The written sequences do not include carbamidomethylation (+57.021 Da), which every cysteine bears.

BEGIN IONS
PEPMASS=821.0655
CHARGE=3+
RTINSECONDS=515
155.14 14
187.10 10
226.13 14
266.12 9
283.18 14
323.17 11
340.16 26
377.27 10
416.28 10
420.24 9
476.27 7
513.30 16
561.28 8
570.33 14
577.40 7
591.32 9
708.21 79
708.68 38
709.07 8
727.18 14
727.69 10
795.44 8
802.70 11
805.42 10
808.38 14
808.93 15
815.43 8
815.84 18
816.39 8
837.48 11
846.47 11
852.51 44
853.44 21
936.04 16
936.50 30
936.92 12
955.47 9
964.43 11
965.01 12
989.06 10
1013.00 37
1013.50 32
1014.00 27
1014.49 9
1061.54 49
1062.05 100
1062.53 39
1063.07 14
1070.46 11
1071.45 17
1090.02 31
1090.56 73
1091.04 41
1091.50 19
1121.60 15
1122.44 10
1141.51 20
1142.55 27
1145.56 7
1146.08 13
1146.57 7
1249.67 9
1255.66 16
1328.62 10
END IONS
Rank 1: GPQGPPGPTGPPGDKGPDGPQGPPGDK (high)
PTMs: none
Formula: C106H161N31O37
Theoretical neutral mass: 2460.1670 Da
Mass error: +3.1 ppm
Intensity explained: 42%
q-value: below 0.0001
Organism: Nitrosopumilus maritimus
Residues whose order the peaks leave open: G1-P2, P8-G10, P11-D14, G16-D18, P20-Q21, P24-K27
Fragment matches:
- 416.28: y4
- 513.30: y5
- 570.33: y6
- 795.44: y8
- 852.51: y9
- 1121.60: y12
- 561.28: y12 2+
- 1249.67: y13
- 808.38: y17 2+
- 936.04: y20 2+
- 964.43: y21 2+
- 1013.00: y22 2+
- 1061.54: y23 2+
- 708.21: y23 3+
- 1090.02: y24 2+
- 727.18: y24 3+
- 155.14: b2
- 283.18: b3
- 340.16: b4
- 591.32: b7
- 846.47: b10
- 805.42: b18 2+
- 266.12: b3-NH3
- 323.17: b4-NH3
- 420.24: b5-NH3
- 815.43: p-H2O 3+
- 853.44: y9 isotope
- 1122.44: y12 isotope

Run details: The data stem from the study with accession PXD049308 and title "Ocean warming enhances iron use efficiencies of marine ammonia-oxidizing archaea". Sample source (organism): Nitrosopumilus maritimus SCM1. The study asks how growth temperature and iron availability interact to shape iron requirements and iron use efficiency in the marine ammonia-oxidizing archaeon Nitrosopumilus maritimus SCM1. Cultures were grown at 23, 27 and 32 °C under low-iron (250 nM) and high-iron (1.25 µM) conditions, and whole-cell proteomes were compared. Sample conditions: strain: SCM1; material: whole cells; medium: trace metal clean medium with 1 mM ammonia. Digestion enzyme: trypsin. The measurements were made on Orbitrap Fusion. Expect fragment mass errors of up to 0.5 m/z.